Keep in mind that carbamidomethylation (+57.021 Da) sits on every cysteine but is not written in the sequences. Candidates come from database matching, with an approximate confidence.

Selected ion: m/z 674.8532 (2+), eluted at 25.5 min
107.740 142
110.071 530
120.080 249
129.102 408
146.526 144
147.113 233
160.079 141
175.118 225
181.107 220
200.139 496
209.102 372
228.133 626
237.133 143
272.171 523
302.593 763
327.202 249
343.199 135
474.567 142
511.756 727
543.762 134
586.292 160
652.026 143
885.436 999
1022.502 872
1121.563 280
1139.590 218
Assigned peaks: y8+ 885.436; y9+ 1022.502; y9++ 511.756; b2+ 228.133; imm H 110.071; y2+ 272.171; a2+ 200.139; y10+ 1121.563; b3+ 327.202; y1+ 175.118; y5+ 586.292; internal VH 237.133
Match: NLVHGLEANEPR
Estimated confidence: very high, 99%
Other possibilities: none found
Mods: none
Elemental formula: C57H93N19O19
Precursor error: +1.7 ppm
Explained intensity: 63%
Cleavages seen: 6 of 11
Protein match: fumarate hydratase (ASPBRDRAFT_129876, A0A1L9UEA4)
Organism: Aspergillus brasiliensis
Precursor neutral mass: 1347.692 Da
Order not fixed by the main ion series: N1-L2, G5-E7, A8-E10

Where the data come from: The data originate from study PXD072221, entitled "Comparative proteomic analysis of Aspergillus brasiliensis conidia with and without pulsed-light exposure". Taxonomy: Aspergillus brasiliensis CBS 101740. Sample conditions: strain: CBS 101740; material: conidia; treatment: untreated control; dose: 0 J/cm2. Digested with trypsin. Analysis was carried out on Q Exactive HF.